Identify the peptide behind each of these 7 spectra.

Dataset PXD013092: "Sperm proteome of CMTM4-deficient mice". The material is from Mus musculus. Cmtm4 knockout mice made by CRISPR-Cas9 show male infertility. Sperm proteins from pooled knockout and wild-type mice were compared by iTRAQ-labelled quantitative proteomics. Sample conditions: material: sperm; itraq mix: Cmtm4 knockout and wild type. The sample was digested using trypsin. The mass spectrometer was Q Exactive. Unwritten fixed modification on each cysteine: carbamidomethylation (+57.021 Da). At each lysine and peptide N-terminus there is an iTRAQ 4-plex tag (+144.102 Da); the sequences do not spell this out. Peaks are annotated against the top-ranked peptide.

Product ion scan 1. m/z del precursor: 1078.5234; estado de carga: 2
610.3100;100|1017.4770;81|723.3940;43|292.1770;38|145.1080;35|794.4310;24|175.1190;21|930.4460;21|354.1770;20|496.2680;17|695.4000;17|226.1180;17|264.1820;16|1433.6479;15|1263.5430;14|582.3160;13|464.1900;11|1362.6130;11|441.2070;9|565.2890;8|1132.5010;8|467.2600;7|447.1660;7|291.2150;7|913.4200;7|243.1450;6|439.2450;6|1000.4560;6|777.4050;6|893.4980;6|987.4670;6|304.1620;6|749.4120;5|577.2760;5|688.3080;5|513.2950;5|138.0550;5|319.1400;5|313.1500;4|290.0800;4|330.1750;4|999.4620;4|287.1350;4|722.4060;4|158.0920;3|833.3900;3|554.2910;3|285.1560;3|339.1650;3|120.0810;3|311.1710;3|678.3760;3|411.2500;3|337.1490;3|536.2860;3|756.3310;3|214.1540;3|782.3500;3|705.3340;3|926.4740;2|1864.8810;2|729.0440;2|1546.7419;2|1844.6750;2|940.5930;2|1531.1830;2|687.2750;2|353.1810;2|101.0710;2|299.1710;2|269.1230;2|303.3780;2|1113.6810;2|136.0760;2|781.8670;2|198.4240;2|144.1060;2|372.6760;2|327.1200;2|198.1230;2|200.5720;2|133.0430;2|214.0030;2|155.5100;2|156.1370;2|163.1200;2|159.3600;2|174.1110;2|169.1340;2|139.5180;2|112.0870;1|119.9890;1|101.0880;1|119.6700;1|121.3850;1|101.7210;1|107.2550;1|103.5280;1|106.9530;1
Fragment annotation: 175.1190 is y1; 304.1620 is y2; 464.1900 is y3; 577.2760 is y4; 705.3340 is y5; 833.3900 is y6; 930.4460 is y7; 1017.4770 is y8; 1132.5010 is y9; 1263.5430 is y10; 1362.6130 is y11; 1433.6479 is y12; 1546.7419 is y13; 1864.8810 is y16; 292.1770 is b1; 439.2450 is b2; 496.2680 is b3; 610.3100 is b4; 723.3940 is b5; 794.4310 is b6; 893.4980 is b7; 158.0920 is y1-NH3; 287.1350 is y2-NH3; 447.1660 is y3-NH3; 688.3080 is y5-NH3; 913.4200 is y7-NH3; 999.4620 is y8-H2O; 1000.4560 is y8-NH3; 777.4050 is b6-NH3; 264.1820 is a1; 411.2500 is a2; 582.3160 is a4; 695.4000 is a5; 198.1230 is int PQ-CO; 226.1180 is int PQ; 285.1560 is int GNL; 290.0800 is int CE; 299.1710 is int NLA; 313.1500 is int SPQ; 319.1400 is int FGN; 354.1770 is int PQQ; 441.2070 is int SPQQ; 467.2600 is int PQQI; 756.3310 is int PQQICE; 101.0710 is immonium Q; 112.0870 is immonium R-NH3; 120.0810 is immonium F; 133.0430 is immonium C(cam); 145.1080 is intact tag
Shortlist: {"FFGNLAVMDSPQQICER": "near certain, 99%"}
Modifications: only the fixed ones
Monoisotopic mass: 2155.0312 Da
Error: +0.5 ppm

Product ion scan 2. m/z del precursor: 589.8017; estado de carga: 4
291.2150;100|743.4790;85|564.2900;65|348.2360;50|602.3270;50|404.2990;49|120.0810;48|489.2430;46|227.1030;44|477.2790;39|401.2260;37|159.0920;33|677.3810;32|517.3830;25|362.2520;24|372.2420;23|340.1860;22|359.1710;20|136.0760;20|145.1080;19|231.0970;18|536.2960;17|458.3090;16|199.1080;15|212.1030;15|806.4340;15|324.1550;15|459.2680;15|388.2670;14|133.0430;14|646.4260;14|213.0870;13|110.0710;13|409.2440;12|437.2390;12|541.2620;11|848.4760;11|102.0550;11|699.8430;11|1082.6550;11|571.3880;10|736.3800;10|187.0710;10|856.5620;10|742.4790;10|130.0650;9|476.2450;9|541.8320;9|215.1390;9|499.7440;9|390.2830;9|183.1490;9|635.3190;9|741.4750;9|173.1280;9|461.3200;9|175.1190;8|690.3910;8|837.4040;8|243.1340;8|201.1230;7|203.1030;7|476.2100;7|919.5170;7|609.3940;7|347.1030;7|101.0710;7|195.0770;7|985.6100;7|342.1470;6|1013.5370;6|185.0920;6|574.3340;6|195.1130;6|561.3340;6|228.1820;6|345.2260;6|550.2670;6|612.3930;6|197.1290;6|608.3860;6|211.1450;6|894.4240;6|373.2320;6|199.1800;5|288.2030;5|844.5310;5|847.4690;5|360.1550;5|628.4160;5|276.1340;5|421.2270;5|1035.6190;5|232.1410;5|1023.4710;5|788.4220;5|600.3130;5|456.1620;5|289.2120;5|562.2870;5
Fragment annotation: 291.2150 is y1; 348.2360 is y2; 477.2790 is y3; 806.4340 is y6; 919.5170 is y7; 401.2260 is b4; 564.2900 is b5; 837.4040 is b7; 894.4240 is b8; 1023.4710 is b9; 459.2680 is y3-H2O; 788.4220 is y6-H2O; 373.2320 is a4; 536.2960 is a5; 347.1030 is int CGE; 102.0550 is immonium E; 133.0430 is immonium C(cam); 136.0760 is immonium Y; 145.1080 is intact tag
Shortlist: {"GAGAYICGEETALIESIEGK": "near certain, 99%"}
Modifications: only the fixed ones
Monoisotopic mass: 2355.1872 Da
Error: -4.0 ppm

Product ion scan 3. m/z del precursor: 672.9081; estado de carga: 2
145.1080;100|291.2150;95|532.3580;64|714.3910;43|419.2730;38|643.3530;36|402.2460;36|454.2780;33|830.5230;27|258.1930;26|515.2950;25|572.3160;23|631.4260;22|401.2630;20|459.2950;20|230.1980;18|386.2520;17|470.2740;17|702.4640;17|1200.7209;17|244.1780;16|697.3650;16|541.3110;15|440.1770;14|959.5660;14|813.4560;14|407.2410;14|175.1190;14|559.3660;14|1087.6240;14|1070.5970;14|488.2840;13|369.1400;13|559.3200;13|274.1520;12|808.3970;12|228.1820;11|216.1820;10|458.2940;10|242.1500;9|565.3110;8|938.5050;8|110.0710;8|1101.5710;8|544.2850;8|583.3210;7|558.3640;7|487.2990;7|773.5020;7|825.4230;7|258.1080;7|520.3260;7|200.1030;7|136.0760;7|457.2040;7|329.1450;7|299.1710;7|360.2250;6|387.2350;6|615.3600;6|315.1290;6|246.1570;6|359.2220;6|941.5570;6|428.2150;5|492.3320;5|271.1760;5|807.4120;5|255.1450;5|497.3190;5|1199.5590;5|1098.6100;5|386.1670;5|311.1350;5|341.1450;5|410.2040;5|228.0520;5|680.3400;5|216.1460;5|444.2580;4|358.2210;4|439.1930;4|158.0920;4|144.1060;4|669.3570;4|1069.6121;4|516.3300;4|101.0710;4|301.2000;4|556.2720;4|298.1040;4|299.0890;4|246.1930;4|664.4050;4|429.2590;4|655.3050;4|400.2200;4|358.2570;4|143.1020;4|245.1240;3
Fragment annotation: 291.2150 is y1; 419.2730 is y2; 532.3580 is y3; 631.4260 is y4; 702.4640 is y5; 773.5020 is y6; 830.5230 is y7; 959.5660 is y8; 1087.6240 is y9; 258.1930 is b1; 386.2520 is b2; 515.2950 is b3; 572.3160 is b4; 643.3530 is b5; 714.3910 is b6; 813.4560 is b7; 401.2630 is y2-H2O; 402.2460 is y2-NH3; 941.5570 is y8-H2O; 1069.6121 is y9-H2O; 1070.5970 is y9-NH3; 697.3650 is b6-NH3; 230.1980 is a1; 358.2570 is a2; 487.2990 is a3; 615.3600 is a5; 200.1030 is int GAA; 242.1500 is int LQ; 258.1080 is int QE; 299.1710 is int GAAV; 315.1290 is int QEG; 329.1450 is int EGAA; 386.1670 is int QEGA; 101.0710 is immonium Q; 145.1080 is intact tag
Shortlist: {"IQEGAAVLQK": "near certain, 99%"}
Modifications: only the fixed ones
Monoisotopic mass: 1343.8016 Da
Error: +0.0 ppm

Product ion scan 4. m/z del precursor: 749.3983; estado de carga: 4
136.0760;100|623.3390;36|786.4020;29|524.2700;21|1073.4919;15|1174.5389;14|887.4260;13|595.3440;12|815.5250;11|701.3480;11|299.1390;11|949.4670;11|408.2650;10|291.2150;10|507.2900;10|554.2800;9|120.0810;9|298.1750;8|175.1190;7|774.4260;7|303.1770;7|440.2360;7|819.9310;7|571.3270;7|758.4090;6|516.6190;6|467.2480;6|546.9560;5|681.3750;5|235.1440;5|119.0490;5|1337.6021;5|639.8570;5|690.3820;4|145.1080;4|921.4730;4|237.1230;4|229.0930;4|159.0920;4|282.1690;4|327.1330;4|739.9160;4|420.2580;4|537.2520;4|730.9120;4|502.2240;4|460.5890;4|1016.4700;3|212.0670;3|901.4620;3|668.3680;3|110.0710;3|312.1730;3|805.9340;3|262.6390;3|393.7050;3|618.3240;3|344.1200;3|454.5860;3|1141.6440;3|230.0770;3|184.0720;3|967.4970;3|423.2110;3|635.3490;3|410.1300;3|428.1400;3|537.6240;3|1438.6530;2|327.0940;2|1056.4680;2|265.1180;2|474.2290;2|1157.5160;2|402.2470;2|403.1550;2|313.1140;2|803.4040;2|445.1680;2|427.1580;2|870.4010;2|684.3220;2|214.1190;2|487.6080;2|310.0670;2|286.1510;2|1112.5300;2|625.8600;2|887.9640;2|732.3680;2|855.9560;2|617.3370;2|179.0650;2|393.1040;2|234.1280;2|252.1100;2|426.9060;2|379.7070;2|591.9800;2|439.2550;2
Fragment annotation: 291.2150 is y1; 420.2580 is y2; 507.2900 is y3; 635.3490 is y4; 967.4970 is y7; 815.5250 is b5; 408.2650 is b5++; 1141.6440 is b8; 571.3270 is b8++; 639.8570 is b9++; 426.9060 is b9+++; 690.3820 is b10++; 460.5890 is b10+++; 739.9160 is b11++; 819.9310 is b12++; 546.9560 is b12+++; 901.4620 is b13++; 402.2470 is y2-H2O; 617.3370 is y4-H2O; 618.3240 is y4-NH3; 732.3680 is y5-NH3; 803.4040 is y6-NH3; 681.3750 is b10-H2O++; 730.9120 is b11-H2O++; 327.1330 is int DPN; 110.0710 is immonium H; 120.0810 is immonium F; 136.0760 is immonium Y; 145.1080 is intact tag
Shortlist: {"AVLKDPNDHTVCYLLFANQSEK": "near certain, 99%"}
Modifications: only the fixed ones
Monoisotopic mass: 2993.5646 Da
Error: -0.2 ppm

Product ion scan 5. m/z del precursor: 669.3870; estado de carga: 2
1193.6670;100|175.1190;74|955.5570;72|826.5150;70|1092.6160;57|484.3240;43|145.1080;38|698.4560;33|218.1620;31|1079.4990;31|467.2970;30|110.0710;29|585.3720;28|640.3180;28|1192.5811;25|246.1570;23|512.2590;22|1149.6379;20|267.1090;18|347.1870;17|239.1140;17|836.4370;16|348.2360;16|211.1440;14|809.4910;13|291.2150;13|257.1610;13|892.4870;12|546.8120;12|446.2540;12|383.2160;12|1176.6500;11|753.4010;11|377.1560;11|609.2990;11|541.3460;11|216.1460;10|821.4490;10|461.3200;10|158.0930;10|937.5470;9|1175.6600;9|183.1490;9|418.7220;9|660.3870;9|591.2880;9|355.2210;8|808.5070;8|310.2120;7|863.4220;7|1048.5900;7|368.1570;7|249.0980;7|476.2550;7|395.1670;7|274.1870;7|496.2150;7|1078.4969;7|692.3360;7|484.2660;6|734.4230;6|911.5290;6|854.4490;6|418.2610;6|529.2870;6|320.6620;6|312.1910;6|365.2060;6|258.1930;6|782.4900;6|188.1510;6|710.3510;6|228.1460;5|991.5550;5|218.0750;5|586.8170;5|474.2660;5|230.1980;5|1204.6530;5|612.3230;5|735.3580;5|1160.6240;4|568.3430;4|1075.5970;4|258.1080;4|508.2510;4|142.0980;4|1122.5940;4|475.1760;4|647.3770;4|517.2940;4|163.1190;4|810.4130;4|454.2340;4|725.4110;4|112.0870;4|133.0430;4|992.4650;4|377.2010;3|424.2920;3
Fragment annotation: 175.1190 is y1; 274.1870 is y2; 484.3240 is y4; 585.3720 is y5; 698.4560 is y6; 826.5150 is y7; 955.5570 is y8; 1092.6160 is y9; 546.8120 is y9++; 246.1570 is b1; 383.2160 is b2; 512.2590 is b3; 640.3180 is b4; 753.4010 is b5; 377.2010 is b5++; 854.4490 is b6; 476.2550 is b7++; 158.0930 is y1-NH3; 257.1610 is y2-NH3; 467.2970 is y4-NH3; 568.3430 is y5-NH3; 808.5070 is y7-H2O; 809.4910 is y7-NH3; 937.5470 is y8-H2O; 1075.5970 is y9-NH3; 365.2060 is b2-H2O; 836.4370 is b6-H2O; 418.7220 is b6-H2O++; 218.1620 is a1; 355.2210 is a2; 484.2660 is a3; 612.3230 is a4; 725.4110 is a5; 660.3870 is precursor-H2O++; 183.1490 is int PL-CO; 211.1440 is int PL; 239.1140 is int HE-CO; 249.0980 is int HE-H2O; 258.1080 is int EQ; 267.1090 is int HE; 310.2120 is int PLV; 312.1910 is int LTP; 377.1560 is int HEQ-H2O; 395.1670 is int HEQ; 508.2510 is int HEQL; 110.0710 is immonium H; 112.0870 is immonium R-NH3; 145.1080 is intact tag
Shortlist: {"THEQLTPLVR": "near certain, 99%"}
Modifications: only the fixed ones
Monoisotopic mass: 1336.7585 Da
Error: +0.7 ppm

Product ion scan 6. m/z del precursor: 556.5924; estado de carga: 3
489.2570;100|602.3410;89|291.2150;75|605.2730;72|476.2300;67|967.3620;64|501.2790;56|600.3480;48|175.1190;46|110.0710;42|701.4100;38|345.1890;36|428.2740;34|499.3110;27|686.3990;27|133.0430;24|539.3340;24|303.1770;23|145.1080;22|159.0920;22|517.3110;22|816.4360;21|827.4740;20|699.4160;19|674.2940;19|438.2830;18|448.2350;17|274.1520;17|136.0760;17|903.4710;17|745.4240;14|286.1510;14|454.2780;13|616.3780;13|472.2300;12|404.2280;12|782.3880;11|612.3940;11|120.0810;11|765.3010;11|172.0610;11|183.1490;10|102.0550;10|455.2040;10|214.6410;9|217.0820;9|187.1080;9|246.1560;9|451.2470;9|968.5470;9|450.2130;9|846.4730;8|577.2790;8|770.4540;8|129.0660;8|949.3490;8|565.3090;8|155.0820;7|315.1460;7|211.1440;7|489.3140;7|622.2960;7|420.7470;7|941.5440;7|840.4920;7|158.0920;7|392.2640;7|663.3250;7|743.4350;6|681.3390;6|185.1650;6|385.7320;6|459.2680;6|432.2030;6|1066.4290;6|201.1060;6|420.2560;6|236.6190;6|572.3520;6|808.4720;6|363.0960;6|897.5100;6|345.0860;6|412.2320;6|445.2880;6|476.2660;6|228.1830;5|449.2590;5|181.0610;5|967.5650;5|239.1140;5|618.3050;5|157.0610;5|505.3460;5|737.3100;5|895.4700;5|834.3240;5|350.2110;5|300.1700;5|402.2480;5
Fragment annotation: 175.1190 is y1; 303.1770 is y2; 489.2570 is y3; 602.3410 is y4; 701.4100 is y5; 816.4360 is y6; 903.4710 is y7; 274.1520 is b1; 345.1890 is b2; 476.2300 is b3; 605.2730 is b4; 765.3010 is b5; 967.3620 is b7; 1066.4290 is b8; 158.0920 is y1-NH3; 286.1510 is y2-NH3; 472.2300 is y3-NH3; 236.6190 is y3-NH3++; 834.3240 is b6-H2O; 949.3490 is b7-H2O; 246.1560 is a1; 448.2350 is a3; 577.2790 is a4; 737.3100 is a5; 300.1700 is int IW; 315.1460 is int WQ; 345.0860 is int CSD-H2O; 363.0960 is int CSD; 102.0550 is immonium E; 133.0430 is immonium C(cam); 159.0920 is immonium W; 145.1080 is intact tag
Shortlist: {"EAMECSDVIWQR": "near certain, 99%"}
Modifications: only the fixed ones
Monoisotopic mass: 1666.7565 Da
Error: -0.7 ppm

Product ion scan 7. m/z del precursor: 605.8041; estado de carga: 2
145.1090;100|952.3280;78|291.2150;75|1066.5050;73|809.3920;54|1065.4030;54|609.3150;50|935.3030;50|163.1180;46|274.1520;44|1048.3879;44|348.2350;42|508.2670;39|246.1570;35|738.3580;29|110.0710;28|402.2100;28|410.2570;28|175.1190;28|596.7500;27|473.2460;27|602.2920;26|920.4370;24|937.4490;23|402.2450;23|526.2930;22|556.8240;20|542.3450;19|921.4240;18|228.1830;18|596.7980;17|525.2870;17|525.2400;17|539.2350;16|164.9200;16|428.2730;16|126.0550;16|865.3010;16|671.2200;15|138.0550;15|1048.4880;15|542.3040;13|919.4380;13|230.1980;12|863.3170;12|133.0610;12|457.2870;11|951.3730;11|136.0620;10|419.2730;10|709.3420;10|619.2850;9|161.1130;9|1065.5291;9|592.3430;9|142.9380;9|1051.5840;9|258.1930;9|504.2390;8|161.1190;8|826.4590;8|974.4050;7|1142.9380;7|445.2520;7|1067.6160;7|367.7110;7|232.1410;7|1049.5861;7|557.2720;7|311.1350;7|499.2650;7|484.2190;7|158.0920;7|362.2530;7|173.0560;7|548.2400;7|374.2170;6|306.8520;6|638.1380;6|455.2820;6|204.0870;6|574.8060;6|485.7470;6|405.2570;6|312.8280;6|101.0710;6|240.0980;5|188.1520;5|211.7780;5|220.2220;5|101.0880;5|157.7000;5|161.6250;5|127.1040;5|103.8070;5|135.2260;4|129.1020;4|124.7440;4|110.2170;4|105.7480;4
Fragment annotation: 291.2150 is y1; 348.2350 is y2; 508.2670 is y3; 609.3150 is y4; 738.3580 is y5; 809.3920 is y6; 937.4490 is y7; 274.1520 is b1; 402.2100 is b2; 473.2460 is b3; 602.2920 is b4; 919.4380 is y7-H2O; 246.1570 is a1; 374.2170 is a2; 445.2520 is a3; 596.7980 is precursor-H2O++; 101.0710 is immonium Q; 145.1090 is intact tag
Shortlist: {"EQAETCGK": "near certain, 99%"}
Modifications: only the fixed ones
Monoisotopic mass: 1209.5903 Da
Error: +2.7 ppm